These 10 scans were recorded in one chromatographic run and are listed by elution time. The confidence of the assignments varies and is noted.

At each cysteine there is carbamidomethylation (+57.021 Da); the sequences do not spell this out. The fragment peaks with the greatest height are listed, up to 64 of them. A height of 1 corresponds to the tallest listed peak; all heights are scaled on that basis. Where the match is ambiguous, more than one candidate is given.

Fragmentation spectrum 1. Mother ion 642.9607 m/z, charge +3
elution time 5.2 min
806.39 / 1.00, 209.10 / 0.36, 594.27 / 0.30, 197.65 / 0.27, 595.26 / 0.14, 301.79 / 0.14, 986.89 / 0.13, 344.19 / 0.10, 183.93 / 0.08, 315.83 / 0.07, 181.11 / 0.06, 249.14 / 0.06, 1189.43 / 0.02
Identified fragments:
y6 806.39
b2 +AH 209.10
a2 181.11
Top candidate: AHSAMTEQHQPHYYAR
Probability correct: 0.60

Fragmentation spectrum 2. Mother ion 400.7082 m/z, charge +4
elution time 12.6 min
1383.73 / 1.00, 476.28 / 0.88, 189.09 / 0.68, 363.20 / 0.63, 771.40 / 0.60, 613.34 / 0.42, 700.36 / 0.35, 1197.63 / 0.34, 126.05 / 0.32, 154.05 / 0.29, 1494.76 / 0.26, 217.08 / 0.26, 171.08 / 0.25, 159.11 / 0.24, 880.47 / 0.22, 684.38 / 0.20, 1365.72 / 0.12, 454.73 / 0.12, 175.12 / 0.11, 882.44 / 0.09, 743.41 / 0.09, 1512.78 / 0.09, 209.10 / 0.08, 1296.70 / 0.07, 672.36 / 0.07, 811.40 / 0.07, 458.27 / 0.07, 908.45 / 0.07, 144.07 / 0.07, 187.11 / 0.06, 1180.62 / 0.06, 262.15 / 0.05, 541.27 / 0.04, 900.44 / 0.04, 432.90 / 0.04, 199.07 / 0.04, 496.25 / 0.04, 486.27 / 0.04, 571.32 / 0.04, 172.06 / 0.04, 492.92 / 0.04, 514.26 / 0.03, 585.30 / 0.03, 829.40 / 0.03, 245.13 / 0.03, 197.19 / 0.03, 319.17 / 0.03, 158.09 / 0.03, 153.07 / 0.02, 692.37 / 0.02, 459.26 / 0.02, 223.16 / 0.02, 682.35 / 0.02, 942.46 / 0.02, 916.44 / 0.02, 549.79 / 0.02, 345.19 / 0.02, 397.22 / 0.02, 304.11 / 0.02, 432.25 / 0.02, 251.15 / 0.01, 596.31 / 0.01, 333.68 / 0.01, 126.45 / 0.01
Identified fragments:
y1 +R 175.12
y2 +S 262.15
y3 +T 363.20
y4 +L 476.28
y5 +H 613.34
y6 +A 684.38
y8 +EE 942.46
y9^2+ +R 549.79
y10 +V 1197.63
y11 +V 1296.70
y11^3+ 432.90
y12 +S 1383.73
y12^2+ 692.37
y13 +E 1512.78
b2 +SE 217.08
b3 +S 304.11
b8 916.44
y1-17 158.09
y2-17 245.13
y3-18 345.19
y4-18 458.27
y4-17 459.26
y5-17 596.31
y6-18^2+ 333.68
y9-17^2+ 541.27
y10-17 1180.62
y12-18 1365.72
y13-18 1494.76
b2-18 199.07
a2 189.09
SV-28 internal 159.11
SV internal 187.11
AH internal 209.10
HL-28 internal 223.16
HL internal 251.15
VREE internal 514.26
Top candidate: SESVVREEAHLTSR
Probability correct: 0.99
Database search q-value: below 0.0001

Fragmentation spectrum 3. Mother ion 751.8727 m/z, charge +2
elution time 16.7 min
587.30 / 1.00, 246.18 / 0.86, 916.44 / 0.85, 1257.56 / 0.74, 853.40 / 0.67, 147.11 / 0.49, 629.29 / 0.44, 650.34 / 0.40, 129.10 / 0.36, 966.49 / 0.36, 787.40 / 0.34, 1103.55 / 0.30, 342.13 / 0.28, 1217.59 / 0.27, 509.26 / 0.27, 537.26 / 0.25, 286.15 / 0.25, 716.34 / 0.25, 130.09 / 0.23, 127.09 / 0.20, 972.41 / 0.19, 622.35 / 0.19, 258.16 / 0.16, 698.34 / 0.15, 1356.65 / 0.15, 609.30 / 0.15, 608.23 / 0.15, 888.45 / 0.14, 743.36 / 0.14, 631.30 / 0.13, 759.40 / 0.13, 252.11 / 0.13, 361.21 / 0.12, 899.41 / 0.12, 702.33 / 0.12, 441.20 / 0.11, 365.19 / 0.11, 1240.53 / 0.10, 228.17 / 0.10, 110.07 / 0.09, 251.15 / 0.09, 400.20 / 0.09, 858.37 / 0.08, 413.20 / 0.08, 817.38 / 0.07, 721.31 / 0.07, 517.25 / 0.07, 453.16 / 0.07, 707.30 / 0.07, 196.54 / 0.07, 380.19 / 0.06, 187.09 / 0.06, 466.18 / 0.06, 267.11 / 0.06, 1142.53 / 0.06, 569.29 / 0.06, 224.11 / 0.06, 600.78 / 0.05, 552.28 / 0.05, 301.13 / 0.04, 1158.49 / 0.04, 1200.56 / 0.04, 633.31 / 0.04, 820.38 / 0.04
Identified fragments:
y1 +K 147.11
y2 +V 246.18
y3 +D 361.21
y5 +PE 587.30
y6 +E 716.34
y7 +H 853.40
y8 +L 966.49
y9 +H 1103.55
y9^2+ 552.28
y10 +N 1217.59
y10^2+ 609.30
y11^2+ +W 702.33
b2 +VW 286.15
b3 +N 400.20
b4 +H 537.26
b5 +L 650.34
b6 +H 787.40
b7 +E 916.44
b9 +PE 1142.53
b10 +D 1257.56
b10^2+ 629.29
y1-18 129.10
y1-17 130.09
y2-18 228.17
y5-18 569.29
y6-18 698.34
y10-17 1200.56
y10-17^2+ 600.78
b5-17 633.31
b7-17 899.41
b10-17 1240.53
a2 258.16
a4 509.26
a5 622.35
a6 759.40
prec-17^2+ 743.36
NH-28 internal 224.11
HL internal 251.15
NH internal 252.11
HE internal 267.11
WN internal 301.13
PED internal 342.13
NHL internal 365.19
LHE internal 380.19
PEDV internal 441.20
HLHE internal 517.25
Top candidate: VWNHLHEPEDVK
Probability correct: 0.99
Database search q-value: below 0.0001

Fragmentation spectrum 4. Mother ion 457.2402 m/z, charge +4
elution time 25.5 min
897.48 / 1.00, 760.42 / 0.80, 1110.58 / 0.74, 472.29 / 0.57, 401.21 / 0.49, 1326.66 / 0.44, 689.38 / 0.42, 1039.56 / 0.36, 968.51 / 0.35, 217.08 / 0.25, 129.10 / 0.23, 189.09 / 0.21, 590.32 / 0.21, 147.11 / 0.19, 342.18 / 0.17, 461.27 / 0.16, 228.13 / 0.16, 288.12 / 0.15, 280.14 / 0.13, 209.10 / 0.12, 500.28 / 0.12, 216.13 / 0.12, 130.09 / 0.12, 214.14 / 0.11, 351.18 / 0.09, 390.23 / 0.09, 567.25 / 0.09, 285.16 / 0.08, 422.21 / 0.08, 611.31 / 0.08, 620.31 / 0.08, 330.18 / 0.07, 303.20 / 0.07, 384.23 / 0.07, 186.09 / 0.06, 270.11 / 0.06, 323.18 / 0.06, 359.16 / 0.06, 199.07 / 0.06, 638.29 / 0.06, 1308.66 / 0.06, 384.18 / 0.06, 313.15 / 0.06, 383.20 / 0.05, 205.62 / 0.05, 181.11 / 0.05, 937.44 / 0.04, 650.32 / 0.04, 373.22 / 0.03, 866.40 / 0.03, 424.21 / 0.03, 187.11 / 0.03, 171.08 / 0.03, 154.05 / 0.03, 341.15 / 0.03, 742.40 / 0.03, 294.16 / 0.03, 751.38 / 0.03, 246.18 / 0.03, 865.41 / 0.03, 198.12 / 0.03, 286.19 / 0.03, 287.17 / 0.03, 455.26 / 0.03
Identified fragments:
y1 +K 147.11
y2 +V 246.18
y3 +G 303.20
y4 +S 390.23
y5 +A 461.27
y6 +E 590.32
y7 +V 689.38
y8 +A 760.42
y9 +H 897.48
y10 +A 968.51
y11 +A 1039.56
y12 +A 1110.58
y14 +SE 1326.66
b2 +SK 216.13
b3 +N 330.18
b4 +A 401.21
b5 +V 500.28
b6^2+ +S 294.16
y1-18 129.10
y1-17 130.09
y13-18^2+ 611.31
y14-18 1308.66
b2-18 198.12
b3-17 313.15
b4-18 383.20
b4-17 384.18
b6-18^2+ 285.16
a4 373.22
a5 472.29
AH-28 internal 181.11
NA internal 186.09
SE-28 internal 189.09
SE-18 internal 199.07
AH internal 209.10
SE internal 217.08
SEA-18 internal 270.11
AAH internal 280.14
SEA internal 288.12
AAAH internal 351.18
SEAA internal 359.16
Top candidate: SKNAVSEAAAHAVEASGVK
Probability correct: 0.99
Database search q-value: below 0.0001

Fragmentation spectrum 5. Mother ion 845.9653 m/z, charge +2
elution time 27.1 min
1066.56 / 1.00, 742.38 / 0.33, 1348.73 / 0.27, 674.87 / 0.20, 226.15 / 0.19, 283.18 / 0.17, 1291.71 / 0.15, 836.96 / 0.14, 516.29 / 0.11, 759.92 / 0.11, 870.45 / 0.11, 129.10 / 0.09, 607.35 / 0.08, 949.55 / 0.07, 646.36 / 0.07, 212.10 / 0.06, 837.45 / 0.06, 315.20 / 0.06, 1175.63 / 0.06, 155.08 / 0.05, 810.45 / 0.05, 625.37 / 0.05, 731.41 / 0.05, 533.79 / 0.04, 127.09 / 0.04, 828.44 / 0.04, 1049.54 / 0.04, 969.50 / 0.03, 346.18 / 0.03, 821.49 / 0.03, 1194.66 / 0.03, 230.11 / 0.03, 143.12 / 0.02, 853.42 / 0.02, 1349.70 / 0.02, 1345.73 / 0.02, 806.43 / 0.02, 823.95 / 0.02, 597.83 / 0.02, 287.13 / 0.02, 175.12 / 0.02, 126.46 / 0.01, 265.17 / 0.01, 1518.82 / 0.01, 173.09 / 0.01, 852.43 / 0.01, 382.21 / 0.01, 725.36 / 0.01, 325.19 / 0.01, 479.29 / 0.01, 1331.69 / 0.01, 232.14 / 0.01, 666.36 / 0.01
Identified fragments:
y1 +R 175.12
y2 +G 232.14
y3 +N 346.18
y5 +GL 516.29
y7 +PE 742.38
y8 +Q 870.45
y9 +V 969.50
y10 +P 1066.56
y10^2+ 533.79
y11 +K 1194.66
y11^2+ 597.83
y12 +P 1291.71
y12^2+ 646.36
y13 +G 1348.73
y13^2+ 674.87
y14^2+ +I 731.41
y15 +G 1518.82
y15^2+ 759.92
y16^2+ +T 810.45
b2 +AT 173.09
b3 +G 230.11
b7 625.37
b9 +PV 821.49
b10 +Q 949.55
b12 +PE 1175.63
b14 +GL 1345.73
y7-17 725.36
y8-18 852.43
y8-17 853.42
y10-17 1049.54
y13-17^2+ 666.36
b2-18 155.08
b3-18 212.10
b4-18 325.19
b5-18 382.21
b7-18 607.35
prec-18^2+ 836.96
prec-17^2+ 837.45
PK internal 226.15
GPK internal 283.18
Top candidate: ATGIGPKPVQPEGLNGR
Probability correct: 0.99
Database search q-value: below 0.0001

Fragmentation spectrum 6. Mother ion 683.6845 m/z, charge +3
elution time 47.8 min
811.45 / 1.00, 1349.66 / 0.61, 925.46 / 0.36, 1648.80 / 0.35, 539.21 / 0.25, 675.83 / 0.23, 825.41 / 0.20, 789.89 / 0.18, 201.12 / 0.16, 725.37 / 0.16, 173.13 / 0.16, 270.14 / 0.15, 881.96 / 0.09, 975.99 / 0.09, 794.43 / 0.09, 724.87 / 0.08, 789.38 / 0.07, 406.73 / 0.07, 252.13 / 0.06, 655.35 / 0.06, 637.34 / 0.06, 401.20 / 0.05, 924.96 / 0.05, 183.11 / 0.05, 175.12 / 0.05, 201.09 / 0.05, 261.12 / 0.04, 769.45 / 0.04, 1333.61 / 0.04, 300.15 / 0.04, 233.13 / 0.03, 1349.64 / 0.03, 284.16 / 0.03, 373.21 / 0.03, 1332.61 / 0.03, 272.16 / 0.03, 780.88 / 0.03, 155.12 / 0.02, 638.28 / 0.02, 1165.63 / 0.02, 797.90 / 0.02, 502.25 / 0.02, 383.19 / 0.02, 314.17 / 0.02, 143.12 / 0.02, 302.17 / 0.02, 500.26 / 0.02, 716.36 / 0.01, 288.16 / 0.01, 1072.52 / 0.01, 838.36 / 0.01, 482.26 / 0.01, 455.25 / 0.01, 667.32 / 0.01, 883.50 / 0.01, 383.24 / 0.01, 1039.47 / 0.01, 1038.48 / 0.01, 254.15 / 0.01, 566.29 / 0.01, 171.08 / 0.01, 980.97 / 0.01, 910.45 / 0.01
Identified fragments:
y1 +R 175.12
y7 811.45
y11 1349.66
y12^2+ +V 724.87
y13^2+ +E 789.38
y14 +A 1648.80
y16^2+ +SL 924.96
b2 +VT 201.12
b3 +S 288.16
y7-17 794.43
y9-17 1072.52
y11-17 1332.61
y12-17^2+ 716.36
y13-17^2+ 780.88
b2-18 183.11
b3-18 270.14
b4-18 383.24
a2 173.13
AE internal 201.09
PY-28 internal 233.13
SLA-18 internal 254.15
PY internal 261.12
SLA internal 272.16
TSL-18 internal 284.16
AEV internal 300.15
TSL internal 302.17
LAE internal 314.17
TSLA internal 373.21
PYYD internal 539.21
PNAPTR internal 637.34
y11-17 isotope 1333.61
Top candidate: VTSLAEVPYYDPNAPTRR
Probability correct: 0.90
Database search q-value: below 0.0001

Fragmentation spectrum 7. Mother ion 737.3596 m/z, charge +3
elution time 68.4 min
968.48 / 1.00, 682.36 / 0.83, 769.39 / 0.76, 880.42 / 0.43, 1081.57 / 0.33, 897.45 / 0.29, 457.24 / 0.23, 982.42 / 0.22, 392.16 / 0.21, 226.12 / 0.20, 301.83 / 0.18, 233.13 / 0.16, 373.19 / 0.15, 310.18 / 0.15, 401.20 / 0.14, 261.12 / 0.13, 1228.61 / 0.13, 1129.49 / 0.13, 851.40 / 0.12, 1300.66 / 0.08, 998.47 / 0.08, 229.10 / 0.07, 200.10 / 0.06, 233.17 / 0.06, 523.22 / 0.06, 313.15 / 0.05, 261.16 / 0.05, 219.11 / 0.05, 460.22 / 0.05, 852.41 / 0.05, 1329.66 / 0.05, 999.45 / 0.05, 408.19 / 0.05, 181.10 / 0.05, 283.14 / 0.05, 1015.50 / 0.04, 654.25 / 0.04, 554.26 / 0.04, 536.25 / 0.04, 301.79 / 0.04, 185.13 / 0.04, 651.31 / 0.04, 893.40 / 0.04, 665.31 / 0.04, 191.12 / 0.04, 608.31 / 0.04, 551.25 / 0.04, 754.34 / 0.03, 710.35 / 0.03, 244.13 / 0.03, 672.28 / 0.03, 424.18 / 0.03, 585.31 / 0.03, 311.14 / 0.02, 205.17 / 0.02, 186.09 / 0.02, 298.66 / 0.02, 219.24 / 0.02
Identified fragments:
y2 +YK 310.18
y3 +F 457.24
y4 +Q 585.31
y5 +P 682.36
y6 +S 769.39
y7 +Q 897.45
y8 +A 968.48
y9 +L 1081.57
b2 +MP 229.10
b3 +Y 392.16
b5 +FD 654.25
y7-17 880.42
LA internal 185.13
AF-28 internal 191.12
AQ internal 200.10
AF internal 219.11
PQ internal 226.12
PY-28 internal 233.13
FL-28 internal 233.17
DK internal 244.13
PY internal 261.12
FL internal 261.16
YF-28 internal 283.14
YF internal 311.14
QSP internal 313.15
PQF internal 373.19
PYF internal 408.19
PYFD internal 523.22
PQFY internal 536.25
YFDK internal 554.26
PYFDK internal 651.31
Top candidate: MPYFDKEAFLAQSPQFYK
Probability correct: 0.99
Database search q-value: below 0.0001

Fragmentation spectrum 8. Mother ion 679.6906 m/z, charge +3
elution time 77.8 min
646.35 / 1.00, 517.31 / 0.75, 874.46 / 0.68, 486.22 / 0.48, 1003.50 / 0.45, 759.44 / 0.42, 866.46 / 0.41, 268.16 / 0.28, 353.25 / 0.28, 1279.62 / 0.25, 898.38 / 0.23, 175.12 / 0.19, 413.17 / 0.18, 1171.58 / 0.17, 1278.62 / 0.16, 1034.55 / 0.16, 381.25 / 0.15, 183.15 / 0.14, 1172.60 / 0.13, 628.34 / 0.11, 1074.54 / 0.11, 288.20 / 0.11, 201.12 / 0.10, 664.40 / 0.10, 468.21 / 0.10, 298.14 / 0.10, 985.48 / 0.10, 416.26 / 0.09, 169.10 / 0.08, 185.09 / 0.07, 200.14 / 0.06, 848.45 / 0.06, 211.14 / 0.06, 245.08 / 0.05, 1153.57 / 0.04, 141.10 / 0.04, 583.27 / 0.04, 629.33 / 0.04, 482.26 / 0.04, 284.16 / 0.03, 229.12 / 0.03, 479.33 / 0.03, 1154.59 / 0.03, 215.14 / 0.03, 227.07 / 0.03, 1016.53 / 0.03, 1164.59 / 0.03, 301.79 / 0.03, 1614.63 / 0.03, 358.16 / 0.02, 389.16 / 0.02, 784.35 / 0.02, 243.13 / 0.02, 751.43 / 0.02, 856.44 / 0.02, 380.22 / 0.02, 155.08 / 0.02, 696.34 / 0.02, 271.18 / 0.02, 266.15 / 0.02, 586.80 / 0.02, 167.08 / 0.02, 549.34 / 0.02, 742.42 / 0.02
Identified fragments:
y1 +R 175.12
y2 +L 288.20
y3 +Q 416.26
y4 +T 517.31
y5 +E 646.35
y6 +L 759.44
y6^2+ 380.22
y7 +D 874.46
y8 +E 1003.50
y9 +A 1074.54
y10 +P 1171.58
b3 +LGP 268.16
b4 +L 381.25
b7 +PSV 664.40
b8 +S 751.43
b9 +D 866.46
b11 +PA 1034.55
b13 +ED 1278.62
y2-17 271.18
y5-18 628.34
y5-17 629.33
y7-18 856.44
y8-18 985.48
y10-18 1153.57
b9-18 848.45
b11-18 1016.53
a4 353.25
PA-28 internal 141.10
GP internal 155.08
PS-18 internal 167.08
PA internal 169.10
PL-28 internal 183.15
PS internal 185.09
DL-28 internal 201.12
PL internal 211.14
LE-28 internal 215.14
ED-18 internal 227.07
DL internal 229.12
LE internal 243.13
ED internal 245.08
PSV-18 internal 266.15
PSV internal 284.16
PAE internal 298.14
EDL internal 358.16
SVSD internal 389.16
DPAE internal 413.17
PSVSD internal 486.22
PSVSDP internal 583.27
Top candidate: LGPLPSVSDPAEDLETQLR
Probability correct: 0.98
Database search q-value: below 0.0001

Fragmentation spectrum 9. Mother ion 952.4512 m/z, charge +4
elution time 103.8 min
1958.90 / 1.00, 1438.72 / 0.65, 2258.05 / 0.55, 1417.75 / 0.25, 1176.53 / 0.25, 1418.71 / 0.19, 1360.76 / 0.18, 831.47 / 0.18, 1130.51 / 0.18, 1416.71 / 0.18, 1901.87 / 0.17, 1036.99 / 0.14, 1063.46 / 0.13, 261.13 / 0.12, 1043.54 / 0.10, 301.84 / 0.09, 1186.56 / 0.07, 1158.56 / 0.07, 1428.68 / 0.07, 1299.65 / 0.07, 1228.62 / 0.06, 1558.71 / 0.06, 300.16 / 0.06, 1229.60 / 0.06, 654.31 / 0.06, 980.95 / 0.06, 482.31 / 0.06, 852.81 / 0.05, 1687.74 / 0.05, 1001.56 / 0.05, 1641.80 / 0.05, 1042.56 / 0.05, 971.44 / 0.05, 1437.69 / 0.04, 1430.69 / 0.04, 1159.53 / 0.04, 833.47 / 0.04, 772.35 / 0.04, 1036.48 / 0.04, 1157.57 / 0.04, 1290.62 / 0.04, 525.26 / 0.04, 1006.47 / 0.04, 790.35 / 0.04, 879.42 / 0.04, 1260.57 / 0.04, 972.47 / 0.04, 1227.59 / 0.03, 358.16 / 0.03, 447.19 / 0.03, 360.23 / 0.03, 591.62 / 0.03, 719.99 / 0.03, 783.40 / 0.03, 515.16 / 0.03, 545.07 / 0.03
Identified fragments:
y4 525.26
y5 +E 654.31
y8 +FLK 1042.56
y9 +D 1157.57
y10 +A 1228.62
y11 +A 1299.65
y12 +E 1428.68
y15^2+ +AEE 879.42
y17 +GS 1901.87
y18 +G 1958.90
y19^2+ +I 1036.48
y21 +GE 2258.05
y28^3+ 1006.47
b3 +VFL 360.23
b7 790.35
b10 +TDG 1063.46
b11 +I 1176.53
y18-17^2+ 971.44
b7-18 772.35
IM(+15.99) internal 261.13
IGE internal 300.16
LED internal 358.16
M(+15.99)IGE internal 447.19
Top candidate: VFLEDGETDGIIM(+15.99)IGEIGGSAEEEAADFLKEYNTK
Probability correct: 0.90
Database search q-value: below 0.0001

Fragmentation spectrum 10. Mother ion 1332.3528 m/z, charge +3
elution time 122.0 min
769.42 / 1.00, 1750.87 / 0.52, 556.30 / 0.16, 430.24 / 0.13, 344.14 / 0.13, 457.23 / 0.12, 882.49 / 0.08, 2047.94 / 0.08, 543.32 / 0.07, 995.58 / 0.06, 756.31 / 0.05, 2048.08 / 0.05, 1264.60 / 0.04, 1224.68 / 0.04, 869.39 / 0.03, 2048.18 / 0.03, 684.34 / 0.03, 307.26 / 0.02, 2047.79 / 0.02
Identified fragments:
y4 430.24
y5 +L 543.32
y7 +PE 769.42
y8 +L 882.49
y9 +L 995.58
y16 1750.87
y19 +PSL 2048.08
b3 +DID 344.14
b4 +L 457.23
b5 +V 556.30
Top candidate: DIDLVQPQEPTTPALSELPSLPADEDLDLLPELPASR
Probability correct: 0.90
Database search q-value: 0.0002

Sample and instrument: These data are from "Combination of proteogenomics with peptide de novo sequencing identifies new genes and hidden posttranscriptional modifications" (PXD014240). Sample source (organism): Sordaria macrospora. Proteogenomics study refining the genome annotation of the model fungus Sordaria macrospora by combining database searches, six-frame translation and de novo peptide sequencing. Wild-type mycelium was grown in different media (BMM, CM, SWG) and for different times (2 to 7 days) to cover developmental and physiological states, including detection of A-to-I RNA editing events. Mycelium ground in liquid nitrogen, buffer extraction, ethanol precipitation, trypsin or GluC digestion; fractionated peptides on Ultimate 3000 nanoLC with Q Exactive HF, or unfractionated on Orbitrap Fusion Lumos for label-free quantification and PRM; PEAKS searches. Experimental condition: strain: R19027 (wild type); genotype: wild type; genome: PRJNA391581; material: mycelium; time: 7 days; medium: BMM liquid medium; method: trypsin digestion, pH 8. Peptides were generated by digestion with trypsin.